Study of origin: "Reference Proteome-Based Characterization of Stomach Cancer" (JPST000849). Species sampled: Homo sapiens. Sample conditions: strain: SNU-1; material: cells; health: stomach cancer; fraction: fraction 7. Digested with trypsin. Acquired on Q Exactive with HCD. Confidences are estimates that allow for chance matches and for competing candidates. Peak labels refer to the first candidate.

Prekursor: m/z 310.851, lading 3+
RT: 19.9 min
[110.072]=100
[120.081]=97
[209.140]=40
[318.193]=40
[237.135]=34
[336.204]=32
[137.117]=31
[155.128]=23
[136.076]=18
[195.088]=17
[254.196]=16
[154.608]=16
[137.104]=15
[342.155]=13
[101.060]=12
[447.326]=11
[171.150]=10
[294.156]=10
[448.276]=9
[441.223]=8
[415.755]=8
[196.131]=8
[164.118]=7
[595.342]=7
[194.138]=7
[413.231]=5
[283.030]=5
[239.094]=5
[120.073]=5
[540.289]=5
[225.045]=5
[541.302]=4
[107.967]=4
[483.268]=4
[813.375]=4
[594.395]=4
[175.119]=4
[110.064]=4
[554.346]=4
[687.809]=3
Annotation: 110.064 b2-H2O(2+); 110.072 imm. H; 120.081 imm. F; 137.117 y1-H2O; 155.128 y1; 195.088 int. GH; 196.131 y3(2+); 209.140 a2; 237.135 b2; 254.196 y2; 294.156 int. GHV; 318.193 b3-H2O; 336.204 b3; 342.155 int. FGH; 441.223 int. VFGH; 448.276 y4; 483.268 b4; 540.289 b5; 595.342 y5
Top hit: HVVFGHVK(+8.01) (confidence 99%)
Modified residues: a heavy SILAC label on K8
Chemical formula: C38[13C]6H67N11[15N]2O9
Bonds covered: 6 of 7
Protein: Peptidyl-prolyl cis-trans isomerase F, mitochondrial (PPIF, P30405)
Location: 168-175